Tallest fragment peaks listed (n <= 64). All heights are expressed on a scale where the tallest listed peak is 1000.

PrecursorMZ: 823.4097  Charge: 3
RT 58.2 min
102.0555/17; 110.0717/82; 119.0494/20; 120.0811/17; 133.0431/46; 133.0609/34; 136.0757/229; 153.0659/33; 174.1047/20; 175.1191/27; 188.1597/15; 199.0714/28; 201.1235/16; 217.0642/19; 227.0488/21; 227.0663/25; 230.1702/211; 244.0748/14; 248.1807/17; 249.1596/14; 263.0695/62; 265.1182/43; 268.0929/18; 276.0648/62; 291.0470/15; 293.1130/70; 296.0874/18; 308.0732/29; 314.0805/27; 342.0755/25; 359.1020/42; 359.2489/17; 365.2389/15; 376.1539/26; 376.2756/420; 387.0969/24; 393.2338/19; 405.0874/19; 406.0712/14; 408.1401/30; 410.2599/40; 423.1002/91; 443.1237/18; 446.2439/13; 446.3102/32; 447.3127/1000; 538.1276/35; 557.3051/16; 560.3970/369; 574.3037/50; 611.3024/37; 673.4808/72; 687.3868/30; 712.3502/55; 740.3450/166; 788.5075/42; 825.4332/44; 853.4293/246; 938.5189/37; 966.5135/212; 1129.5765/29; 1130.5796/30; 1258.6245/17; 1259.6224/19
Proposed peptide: (tmt)-YW(diox)ELIYEDC(cam)M(ox)DLIAK(tmt)
Conf.: probable, 90%
PTMs: a TMT 6/10/11-plex tag on the N-terminus, dioxidation on W2, carbamidomethylation on C9, oxidation on M10 and a TMT 6/10/11-plex tag on K15
Chemical formula: C106[13C]8H172N20[15N]2O34S2
Calculated mass: 2467.2057 Da
Precursor error: +0.6 ppm
Intensity explained: 83%
Cleavages seen: 12 of 14
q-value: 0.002
Protein match: Citrate synthase, mitochondrial (Cs, Q9CZU6)
Protein positions: 194-208
Species: Mus musculus
Peak assignments:
102.0555/17 (immonium E); 110.0717/82 (none); 119.0494/20 (none); 120.0811/17 (none); 133.0431/46 (immonium C(cam)); 133.0609/34 (none); 136.0757/229 (immonium Y); 153.0659/33 (none); 174.1047/20 (none); 175.1191/27 (none); 188.1597/15 (none); 199.0714/28 (none); 201.1235/16 (none); 217.0642/19 (none); 227.0488/21 (none); 227.0663/25 (none); 230.1702/211 (cleaved tag); 244.0748/14 (none); 248.1807/17 (none); 249.1596/14 (none); 263.0695/62 (internal M(ox)D); 265.1182/43 (internal YE-CO); 268.0929/18 (none); 276.0648/62 (internal DC(cam)); 291.0470/15 (none); 293.1130/70 (internal YE); 296.0874/18 (none); 308.0732/29 (internal C(cam)M(ox)); 314.0805/27 (none); 342.0755/25 (none); 359.1020/42 (none); 359.2489/17 (y1-NH3); 365.2389/15 (a1); 376.1539/26 (internal M(ox)DL); 376.2756/420 (y1); 387.0969/24 (none); 393.2338/19 (b1); 405.0874/19 (none); 406.0712/14 (none); 408.1401/30 (internal YED); 410.2599/40 (none); 423.1002/91 (internal DC(cam)M(ox)); 443.1237/18 (none); 446.2439/13 (none); 446.3102/32 (none); 447.3127/1000 (y2); 538.1276/35 (internal DC(cam)M(ox)D); 557.3051/16 (none); 560.3970/369 (y3); 574.3037/50 (none); 611.3024/37 (b2); 673.4808/72 (y4); 687.3868/30 (none); 712.3502/55 (a3); 740.3450/166 (b3); 788.5075/42 (y5); 825.4332/44 (a4); 853.4293/246 (b4); 938.5189/37 (a5); 966.5135/212 (b5); 1129.5765/29 (b6); 1130.5796/30 (b6 isotope); 1258.6245/17 (b7); 1259.6224/19 (b7 isotope)

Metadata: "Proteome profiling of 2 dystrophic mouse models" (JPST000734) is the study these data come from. In terms of species, the sample is from Mus musculus. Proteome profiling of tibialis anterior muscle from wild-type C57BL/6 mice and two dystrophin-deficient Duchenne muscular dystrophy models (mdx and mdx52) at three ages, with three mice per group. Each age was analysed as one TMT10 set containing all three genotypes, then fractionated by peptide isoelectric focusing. Experimental condition: strain: C57BL/6 background; material: tibialis anterior muscle; health: mixed: healthy and Duchenne muscular dystrophy models; time: 16 weeks of age; multiplexed genotypes: wild type, mdx, mdx52 (3 mice each); fraction: IEF fraction 16. Digested with trypsin. Setup: Q Exactive, HCD.